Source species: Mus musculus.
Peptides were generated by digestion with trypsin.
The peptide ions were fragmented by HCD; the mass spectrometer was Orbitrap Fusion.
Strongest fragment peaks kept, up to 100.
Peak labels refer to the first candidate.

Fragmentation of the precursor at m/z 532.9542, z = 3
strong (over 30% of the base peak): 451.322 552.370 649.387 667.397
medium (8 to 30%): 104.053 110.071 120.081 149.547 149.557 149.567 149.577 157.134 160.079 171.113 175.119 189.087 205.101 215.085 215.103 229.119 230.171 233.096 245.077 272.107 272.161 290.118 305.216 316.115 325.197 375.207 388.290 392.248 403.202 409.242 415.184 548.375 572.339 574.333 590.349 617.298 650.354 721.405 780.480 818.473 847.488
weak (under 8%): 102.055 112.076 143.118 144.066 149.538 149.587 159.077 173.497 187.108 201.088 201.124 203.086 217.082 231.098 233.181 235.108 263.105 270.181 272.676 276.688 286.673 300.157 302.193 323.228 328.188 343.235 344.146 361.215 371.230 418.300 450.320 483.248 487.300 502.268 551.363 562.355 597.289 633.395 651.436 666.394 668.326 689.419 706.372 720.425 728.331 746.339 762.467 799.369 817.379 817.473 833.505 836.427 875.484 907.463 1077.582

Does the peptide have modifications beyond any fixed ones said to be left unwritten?
Affirmative: a TMTpro tag on K12.

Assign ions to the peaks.
mz,ion
102.055,imm(E)
104.053,imm(M)
143.118,int(GL-CO)
159.077,int(TG)
171.113,int(GL)
187.108,int(VD-CO)
189.087,int(DT-CO)
201.088,int(EA)
201.124,int(ID-CO)
205.101,a2
215.085,b2-H2O
215.103,int(VD)
217.082,int(DT)
229.119,int(ID)
233.096,b2
245.077,int(DE)
270.181,int(GLV)
272.107,b3-H2O
272.161,int(TGL)
276.688,y2^2
290.118,b3
300.157,int(AID)
305.216,whole tag
316.115,int(DEA)
325.197,y3-H2O^2
328.188,int(LVD)
344.146,int(VDE)
371.230,int(TGLV)
375.207,a4
403.202,b4
415.184,int(VDEA)
451.322,y1
502.268,b5
552.370,y2
617.298,b6
649.387,y3-H2O
667.397,y3
728.331,b7-H2O
746.339,b7
762.467,y4-H2O
780.480,y4
799.369,b8-H2O
817.379,b8
833.505,y5-H2O
1077.582,y7-H2O

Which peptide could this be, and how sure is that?
  MTGLVDEAIDTK(+304.21), secure

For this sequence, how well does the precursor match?
The m/z calculates to 532.9540, so the error is +0.4 ppm.

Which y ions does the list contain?
y1, y2, y3 and y4.

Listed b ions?
b2, b3, b4, b5, b6, b7 and b8.

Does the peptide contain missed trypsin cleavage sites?
No, none.